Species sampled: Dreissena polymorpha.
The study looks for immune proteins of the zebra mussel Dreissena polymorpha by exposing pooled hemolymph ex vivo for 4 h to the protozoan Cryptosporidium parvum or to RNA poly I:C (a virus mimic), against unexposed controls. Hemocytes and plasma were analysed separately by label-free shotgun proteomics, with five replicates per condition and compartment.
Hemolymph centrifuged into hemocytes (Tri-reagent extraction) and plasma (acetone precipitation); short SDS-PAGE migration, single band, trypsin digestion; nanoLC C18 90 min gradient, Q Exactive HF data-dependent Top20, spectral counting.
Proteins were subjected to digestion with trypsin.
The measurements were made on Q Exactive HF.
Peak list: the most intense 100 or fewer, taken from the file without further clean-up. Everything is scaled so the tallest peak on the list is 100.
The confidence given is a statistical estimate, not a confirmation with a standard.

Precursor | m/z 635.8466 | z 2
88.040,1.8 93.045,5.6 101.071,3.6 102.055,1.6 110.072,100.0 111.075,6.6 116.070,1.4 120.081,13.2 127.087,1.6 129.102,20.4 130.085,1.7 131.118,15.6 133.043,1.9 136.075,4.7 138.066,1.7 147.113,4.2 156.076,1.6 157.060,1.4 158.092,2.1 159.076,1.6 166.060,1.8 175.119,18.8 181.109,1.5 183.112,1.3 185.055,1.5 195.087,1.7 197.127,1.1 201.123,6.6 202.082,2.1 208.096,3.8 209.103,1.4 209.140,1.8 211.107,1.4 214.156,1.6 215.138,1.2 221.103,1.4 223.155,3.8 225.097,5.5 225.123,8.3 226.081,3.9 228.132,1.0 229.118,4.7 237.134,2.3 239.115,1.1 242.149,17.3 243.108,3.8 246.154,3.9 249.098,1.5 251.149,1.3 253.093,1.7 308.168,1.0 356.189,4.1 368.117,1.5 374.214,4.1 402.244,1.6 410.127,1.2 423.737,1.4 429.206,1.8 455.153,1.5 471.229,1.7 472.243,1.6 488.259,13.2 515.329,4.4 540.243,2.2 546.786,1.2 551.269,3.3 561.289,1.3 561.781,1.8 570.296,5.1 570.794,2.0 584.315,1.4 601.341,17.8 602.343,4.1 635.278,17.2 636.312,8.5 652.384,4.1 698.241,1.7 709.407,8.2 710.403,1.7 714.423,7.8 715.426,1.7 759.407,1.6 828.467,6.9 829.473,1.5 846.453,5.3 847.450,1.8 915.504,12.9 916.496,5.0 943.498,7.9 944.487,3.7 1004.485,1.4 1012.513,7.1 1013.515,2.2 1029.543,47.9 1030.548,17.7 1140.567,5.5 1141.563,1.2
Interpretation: IQNSNLLNQAR - almost certain, 99%
Formula: C52H91N19O18; Monoisotopic mass: 1269.6789 Da; Share of listed intensity explained: 40%; Bond coverage: 9 of 10; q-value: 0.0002; From protein: V-type proton ATPase subunit E (DPMN_054015, A0A9D4HSQ5); Order not fixed by the main ion series: I1-Q2
Assignments: 101.071 imm(Q); 158.092 y1-NH3+; 175.119 y1+; 214.156 a2+; 225.123 b2-NH3+; 242.149 b2+; 246.154 y2+; 356.189 b3+; 374.214 y3+; 429.206 internal-NSNL; 471.229 y4-NH3+; 488.259 y4+; 540.243 b5-NH3+; 570.296 y10-H2O++; 570.794 y10-H2O++ isotope; 584.315 y5-NH3+; 601.341 y5+; 602.343 y5+ isotope; 714.423 y6+; 715.426 y6+ isotope; 828.467 y7+; 829.473 y7+ isotope; 915.504 y8+; 1012.513 y9-NH3+; 1013.515 y9-NH3+ isotope; 1029.543 y9+; 1030.548 y9+ isotope; 1140.567 y10-NH3+; 1141.563 y10-NH3+ isotope